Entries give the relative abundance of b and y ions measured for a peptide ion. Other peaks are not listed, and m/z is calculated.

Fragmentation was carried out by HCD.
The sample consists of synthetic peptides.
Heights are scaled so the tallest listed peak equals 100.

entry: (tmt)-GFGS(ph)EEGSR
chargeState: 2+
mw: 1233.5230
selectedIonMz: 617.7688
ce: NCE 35
masses: [175.119, 262.151, 287.192, 319.172, 434.260, 448.215, 491.282, 577.258, 916.365]
heights: [72, 10, 24, 100, 18, 61, 17, 34, 6]
annotation: ["y1", "y2", "b1", "y3", "b2", "y4", "b3", "y5", "b6"]

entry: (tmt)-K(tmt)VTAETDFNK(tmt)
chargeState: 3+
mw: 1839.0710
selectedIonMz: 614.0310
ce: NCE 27
masses: [294.218, 319.197, 343.752, 376.276, 394.276, 427.234, 429.794, 490.319, 494.316, 544.839, 587.428, 602.353, 637.387, 675.887, 686.497, 732.909, 752.414, 853.462, 858.581, 982.504, 987.624, 1053.541, 1154.589, 1203.698, 1253.657]
heights: [5, 1, 11, 9, 18, 2, 14, 18, 39, 22, 2, 100, 39, 20, 1, 10, 13, 15, 1, 6, 3, 6, 4, 2, 2]
annotation: ["b1^2", "y3^2", "b2^2", "y1", "b3^2", "y5^2", "b4^2", "y2", "b5^2", "b6^2", "b1", "b7^2", "y3", "b8^2", "b2", "b9^2", "y4", "y5", "b4", "y6", "b5", "y7", "y8", "b7", "y9"]

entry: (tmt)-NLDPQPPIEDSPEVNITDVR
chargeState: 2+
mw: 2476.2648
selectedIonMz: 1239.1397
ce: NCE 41
masses: [175.119, 274.187, 344.213, 457.297, 572.324, 603.346, 669.377, 717.389, 797.435, 816.457, 840.926, 1042.553, 1129.585, 1244.612, 1373.654, 1583.791, 1680.844, 1905.955]
heights: [16, 63, 41, 16, 100, 2, 6, 4, 18, 6, 4, 6, 20, 4, 1, 3, 5, 5]
annotation: ["y1", "y2", "b1", "b2", "b3", "y5", "b4", "y6", "b5", "y7", "y15^2", "y9", "y10", "y11", "y12", "y14", "y15", "y17"]

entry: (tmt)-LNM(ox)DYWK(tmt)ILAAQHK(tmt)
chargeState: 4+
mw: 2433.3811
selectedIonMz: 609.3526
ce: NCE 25
masses: [257.171, 376.276, 513.335, 572.684, 713.384, 719.360, 769.926, 783.467, 826.468, 861.986, 897.505, 961.534]
heights: [100, 100, 100, 100, 67, 33, 67, 33, 33, 33, 33, 67]
annotation: ["y2^2", "y1", "y2", "y10^3", "b7^2", "b4", "b8^2", "y5", "b9^2", "b10^2", "b11^2", "b12^2"]

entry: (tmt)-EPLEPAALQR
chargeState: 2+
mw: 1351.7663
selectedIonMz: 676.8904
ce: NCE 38
masses: [175.119, 303.178, 328.198, 359.213, 416.262, 456.266, 487.299, 497.788, 558.336, 569.350, 655.389, 698.392, 784.431, 866.482, 897.515, 937.519, 994.568, 1050.603, 1178.662]
heights: [31, 4, 1, 100, 3, 5, 2, 1, 1, 8, 39, 28, 4, 4, 3, 8, 41, 3, 2]
annotation: ["y1", "y2", "y6^2", "b1", "y3", "b2", "y4", "y9^2", "y5", "b3", "y6", "b4", "y7", "b6", "y8", "b7", "y9", "b8", "b9"]

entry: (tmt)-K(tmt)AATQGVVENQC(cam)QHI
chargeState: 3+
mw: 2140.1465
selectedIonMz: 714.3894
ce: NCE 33
masses: [269.161, 294.218, 329.736, 343.158, 365.255, 397.219, 415.779, 479.808, 508.319, 557.250, 557.853, 587.428, 607.387, 658.465, 671.908, 685.309, 728.930, 792.959, 799.352, 830.550, 872.974, 928.394, 937.004, 958.609, 1015.630, 1027.463, 1114.698, 1126.531, 1183.552, 1213.767, 1342.809, 1412.659, 1456.852]
heights: [93, 4, 7, 3, 17, 8, 18, 30, 53, 12, 100, 4, 78, 2, 69, 4, 42, 53, 12, 5, 26, 10, 36, 5, 4, 15, 8, 2, 8, 6, 4, 2, 2]
annotation: ["y2", "b1^2", "b2^2", "y5^2", "b3^2", "y3", "b4^2", "b5^2", "b6^2", "y4", "b7^2", "b1", "b8^2", "b2", "b9^2", "y5", "b10^2", "b11^2", "y6", "b4", "b12^2", "y7", "b13^2", "b5", "b6", "y8", "b7", "y9", "y10", "b8", "b9", "y12", "b10"]

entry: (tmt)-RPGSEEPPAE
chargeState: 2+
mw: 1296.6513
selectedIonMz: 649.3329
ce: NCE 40
masses: [148.060, 219.098, 316.150, 378.714, 386.271, 413.203, 443.235, 491.761, 540.288, 575.806, 627.378, 756.420, 885.463, 982.516]
heights: [3, 4, 25, 18, 12, 50, 31, 100, 14, 8, 2, 13, 24, 3]
annotation: ["y1", "y2", "y3", "b5^2", "b1", "y4", "b6^2", "b7^2", "b8^2", "b9^2", "b4", "b5", "b6", "b7"]

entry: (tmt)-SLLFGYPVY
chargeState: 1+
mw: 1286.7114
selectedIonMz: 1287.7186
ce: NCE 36
masses: [281.150, 317.202, 378.202, 430.286, 541.266, 543.370, 690.439, 747.460, 910.524, 1007.576, 1106.645]
heights: [2, 44, 6, 95, 1, 100, 58, 94, 20, 2, 1]
annotation: ["y2", "b1", "y3", "b2", "y4", "b3", "b4", "b5", "b6", "b7", "b8"]

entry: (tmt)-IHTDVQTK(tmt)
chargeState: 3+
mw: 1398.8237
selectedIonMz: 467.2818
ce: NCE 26
masses: [239.165, 240.660, 291.184, 303.195, 343.254, 348.698, 352.729, 376.276, 398.232, 462.261, 477.323, 480.313, 512.785, 581.361, 605.382, 696.388, 704.450, 795.456, 819.477]
heights: [4, 7, 7, 5, 3, 100, 4, 27, 38, 42, 77, 15, 4, 4, 44, 23, 11, 16, 7]
annotation: ["y2^2", "b2^2", "b3^2", "y3^2", "b1", "b4^2", "y4^2", "y1", "b5^2", "b6^2", "y2", "b2", "b7^2", "b3", "y3", "b4", "y4", "b5", "y5"]

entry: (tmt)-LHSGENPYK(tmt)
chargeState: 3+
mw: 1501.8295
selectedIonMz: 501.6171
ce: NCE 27
masses: [240.660, 270.173, 284.176, 312.687, 318.700, 343.254, 375.721, 376.276, 377.208, 434.230, 468.753, 480.313, 482.756, 512.269, 539.339, 564.288, 567.345, 624.367, 636.392, 750.435, 753.409, 867.452]
heights: [3, 2, 4, 9, 72, 2, 13, 32, 31, 100, 1, 15, 15, 2, 28, 2, 4, 3, 67, 7, 12, 23]
annotation: ["b2^2", "y2^2", "b3^2", "b4^2", "y3^2", "b1", "y4^2", "y1", "b5^2", "b6^2", "y6^2", "b2", "b7^2", "y7^2", "y2", "b8^2", "b3", "b4", "y3", "y4", "b5", "b6"]

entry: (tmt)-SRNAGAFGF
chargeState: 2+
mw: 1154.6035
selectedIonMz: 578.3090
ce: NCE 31
masses: [166.086, 223.108, 317.202, 329.695, 358.206, 370.176, 393.725, 441.213, 467.259, 473.303, 495.770, 587.346, 658.383, 715.405, 786.442, 839.416, 933.510, 990.532]
heights: [58, 83, 3, 8, 13, 27, 50, 3, 96, 8, 100, 5, 4, 14, 55, 6, 32, 21]
annotation: ["y1", "y2", "b1", "b4^2", "b5^2", "y3", "b6^2", "y4", "b7^2", "b2", "b8^2", "b3", "b4", "b5", "b6", "y8", "b7", "b8"]

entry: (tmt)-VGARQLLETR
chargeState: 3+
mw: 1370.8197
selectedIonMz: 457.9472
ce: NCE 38
masses: [175.119, 259.650, 276.167, 307.203, 329.239, 371.232, 386.260, 405.209, 427.774, 457.297, 484.316, 518.293, 522.301, 548.837, 599.361, 613.398, 631.377, 759.436]
heights: [35, 2, 100, 31, 9, 12, 12, 15, 18, 15, 18, 20, 8, 41, 7, 4, 9, 6]
annotation: ["y1", "y4^2", "y2", "b4^2", "b1", "b5^2", "b2", "y3", "b6^2", "b3", "b7^2", "y4", "y9^2", "b8^2", "b9^2", "b4", "y5", "y6"]

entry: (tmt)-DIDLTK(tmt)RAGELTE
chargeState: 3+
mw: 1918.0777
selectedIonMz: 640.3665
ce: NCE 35
masses: [148.060, 249.108, 345.197, 362.192, 458.281, 566.830, 572.853, 573.308, 617.354, 650.903, 673.896, 686.392, 714.932, 731.409, 775.394, 779.454, 787.440, 787.951, 835.996]
heights: [14, 26, 27, 1, 8, 3, 10, 84, 4, 2, 100, 5, 1, 4, 2, 6, 3, 19, 2]
annotation: ["y1", "y2", "b1", "y3", "b2", "y8^2", "b6^2", "b3", "y9^2", "b7^2", "y10^2", "b4", "b9^2", "y11^2", "y7", "b10^2", "b5", "y12^2", "b11^2"]